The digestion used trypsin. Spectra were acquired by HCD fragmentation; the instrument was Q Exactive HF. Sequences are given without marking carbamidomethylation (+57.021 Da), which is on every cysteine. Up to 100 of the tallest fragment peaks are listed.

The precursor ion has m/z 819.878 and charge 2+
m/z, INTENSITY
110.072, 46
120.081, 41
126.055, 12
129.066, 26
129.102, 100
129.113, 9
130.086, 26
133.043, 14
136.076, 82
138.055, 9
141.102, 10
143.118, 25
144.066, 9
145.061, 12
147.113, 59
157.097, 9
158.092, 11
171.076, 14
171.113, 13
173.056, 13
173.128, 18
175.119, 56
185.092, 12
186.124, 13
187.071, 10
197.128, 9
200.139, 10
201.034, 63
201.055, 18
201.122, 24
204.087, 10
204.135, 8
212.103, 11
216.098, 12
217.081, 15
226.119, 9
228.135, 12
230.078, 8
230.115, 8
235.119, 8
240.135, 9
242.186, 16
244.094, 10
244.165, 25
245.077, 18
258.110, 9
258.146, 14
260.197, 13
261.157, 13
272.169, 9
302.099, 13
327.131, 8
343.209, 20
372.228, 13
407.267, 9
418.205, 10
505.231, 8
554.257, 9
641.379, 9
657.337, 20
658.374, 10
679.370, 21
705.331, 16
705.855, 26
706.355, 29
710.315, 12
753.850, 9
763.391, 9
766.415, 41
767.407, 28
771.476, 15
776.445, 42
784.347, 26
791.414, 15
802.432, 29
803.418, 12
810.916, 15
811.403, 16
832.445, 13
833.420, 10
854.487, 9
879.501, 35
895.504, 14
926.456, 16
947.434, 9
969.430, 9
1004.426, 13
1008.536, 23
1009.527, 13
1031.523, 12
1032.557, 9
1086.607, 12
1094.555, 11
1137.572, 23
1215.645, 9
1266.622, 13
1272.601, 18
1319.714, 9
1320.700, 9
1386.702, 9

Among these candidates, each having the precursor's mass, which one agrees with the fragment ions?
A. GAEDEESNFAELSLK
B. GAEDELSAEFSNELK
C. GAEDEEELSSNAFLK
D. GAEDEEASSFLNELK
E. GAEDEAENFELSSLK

C

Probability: 0.99
Assignments:
* 129.10 = y1-H2O
* 147.11 = y1
* 766.42 = y7
* 120.08 = immonium F
* 879.50 = y8
* 130.09 = y1-NH3
* 129.07 = b2
* 1008.54 = y9
* 1137.57 = y10
* 679.37 = y6
* 242.19 = y2-H2O
* 260.20 = y2
* 1266.62 = y11
* 258.11 = b3
* 407.27 = y3
* 230.12 = a3